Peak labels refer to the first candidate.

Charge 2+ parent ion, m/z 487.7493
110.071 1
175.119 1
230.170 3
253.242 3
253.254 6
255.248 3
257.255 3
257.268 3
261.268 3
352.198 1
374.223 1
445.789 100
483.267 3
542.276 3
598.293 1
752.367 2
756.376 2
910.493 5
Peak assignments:
175.12,y1
483.27,y5
598.29,y6
352.20,y3-NH3
542.28,b4-CH4SO
230.17,whole tag
Peptide call: (tmt)-M(ox)DGGPPR
Assignment confidence: 90%
Could also be: none found
PTMs: a TMT 6/10/11-plex tag on the N-terminus and oxidation on M1; Precursor mass error: -1.4 ppm; Explained intensity: 9%; Bonds covered: 3 of 6; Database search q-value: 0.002; Source protein: 40S ribosomal protein S26 (MGAL_10B021156, A0A8B6EK07); Location: 105-111; Residues whose order the peaks leave open: G3-P6

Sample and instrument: Organism: Mytilus galloprovincialis. Experimental condition: material: oocytes; multiplexed conditions: seawater control, DMSO 1.5 M, ethylene glycol 1.5 M, each cryoprotectant with flash freezing or monitored slow freezing; fraction: 3. Digested with trypsin. What were the spectra measured on? LTQ Orbitrap Elite.